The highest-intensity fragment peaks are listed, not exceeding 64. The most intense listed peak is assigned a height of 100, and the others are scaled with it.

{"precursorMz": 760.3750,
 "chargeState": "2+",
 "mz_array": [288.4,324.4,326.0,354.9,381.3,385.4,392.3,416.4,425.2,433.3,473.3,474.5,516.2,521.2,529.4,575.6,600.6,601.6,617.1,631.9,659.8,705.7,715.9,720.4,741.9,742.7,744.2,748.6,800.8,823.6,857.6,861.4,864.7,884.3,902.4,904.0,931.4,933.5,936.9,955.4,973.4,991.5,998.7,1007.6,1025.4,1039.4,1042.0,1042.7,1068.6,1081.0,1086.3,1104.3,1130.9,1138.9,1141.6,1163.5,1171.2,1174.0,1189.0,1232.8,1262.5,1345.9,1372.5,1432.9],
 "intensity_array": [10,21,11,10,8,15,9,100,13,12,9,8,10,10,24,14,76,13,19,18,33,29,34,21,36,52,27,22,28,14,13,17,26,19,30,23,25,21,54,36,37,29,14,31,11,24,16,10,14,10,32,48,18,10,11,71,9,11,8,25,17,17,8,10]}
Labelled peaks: {"y2 +LR": 288.4, "y3 +Q": 416.4, "y4 +L": 529.4, "y5 +A": 600.6, "y10": 1163.5, "y11 +V": 1262.5, "y11²⁺": 631.9, "b6": 748.6, "b9 +ATA": 991.5, "b11 +LQ": 1232.8, "b12 +L": 1345.9, "y9-H2O": 998.7, "b8-H2O": 902.4, "y5 M+1": 601.6}
Potential peptides:
1. [+42.0106]-SQVM[+15.9949]DEATALQLR [fairly high, 85%]
PTMs: acetylation on the N-terminus and oxidation on M4 | Chemical formula: C62H106N18O24S | Mass error: +0.4 ppm | Matched intensity: 32% | Cleavages seen: 8 of 12 | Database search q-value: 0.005 | Species: Homo sapiens | Stretches of unproven order: S1-Q2, M4-E6, A7-T8

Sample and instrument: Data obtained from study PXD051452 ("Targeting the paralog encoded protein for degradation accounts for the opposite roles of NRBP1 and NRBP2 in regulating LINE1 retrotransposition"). Source organism: Homo sapiens. Conditions of this sample: strain: MCF-7; material: cells; extract: immunoprecipitate, in-gel trypsin digest. enzyme=trypsin. Low-resolution MS/MS; allow 0.5 m/z on fragment masses.